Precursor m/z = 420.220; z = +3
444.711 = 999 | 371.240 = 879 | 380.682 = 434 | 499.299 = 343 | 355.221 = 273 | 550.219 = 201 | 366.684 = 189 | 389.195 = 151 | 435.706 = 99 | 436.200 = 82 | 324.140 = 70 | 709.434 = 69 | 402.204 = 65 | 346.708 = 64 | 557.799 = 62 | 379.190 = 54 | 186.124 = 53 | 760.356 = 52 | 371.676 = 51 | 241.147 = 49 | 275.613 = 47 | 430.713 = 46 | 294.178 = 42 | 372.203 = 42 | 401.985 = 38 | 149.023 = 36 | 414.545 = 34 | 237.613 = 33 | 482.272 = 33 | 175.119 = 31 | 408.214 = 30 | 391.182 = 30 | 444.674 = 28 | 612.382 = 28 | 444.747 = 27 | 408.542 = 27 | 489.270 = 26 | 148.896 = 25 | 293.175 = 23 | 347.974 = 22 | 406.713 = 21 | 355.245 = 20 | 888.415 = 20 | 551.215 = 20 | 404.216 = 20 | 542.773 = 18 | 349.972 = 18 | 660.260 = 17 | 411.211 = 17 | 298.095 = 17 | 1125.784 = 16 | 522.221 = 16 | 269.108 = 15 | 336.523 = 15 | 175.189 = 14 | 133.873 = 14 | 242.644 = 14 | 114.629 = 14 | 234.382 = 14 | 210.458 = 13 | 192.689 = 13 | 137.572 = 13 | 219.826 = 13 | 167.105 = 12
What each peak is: y1+ = 175.12, y3++ = 186.12, int. HM = 269.11, b5++ = 275.61, b6++ = 324.14, y6-NH3++ = 346.71, y6++ = 355.22, y3+ = 371.24, b7-H2O++ = 371.68, y9+++ = 372.20, b7++ = 380.68, prec-NH3+++ = 414.55, b8-H2O++ = 435.71, b8-NH3++ = 436.20, b8++ = 444.71, y4-NH3+ = 482.27, y8++ = 489.27, y4+ = 499.30, a5+ = 522.22, b10++ = 542.77, b5+ = 550.22, y9++ = 557.80, y5+ = 612.38, y6+ = 709.43, b7+ = 760.36, b8+ = 888.42
Putative IDs:
1) GSHHMPLQPVR: secure, 99%
PTMs: none
Elemental formula: C54H87N19O14S
Theoretical neutral mass: 1257.6401 Da
Explained intensity: 77%
Backbone bonds with an ion: 7 of 10
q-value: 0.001
Residues the ladder does not order: G1-S2, H4-M5, P9-V10

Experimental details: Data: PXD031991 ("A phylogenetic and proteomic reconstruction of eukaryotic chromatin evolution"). Conditions of this sample: organism: Acanthamoeba castellanii; extract: acid-extracted histones. The enzyme used for digestion was trypsin. Instrument used: Orbitrap Fusion Lumos. Fragmentation used: CID.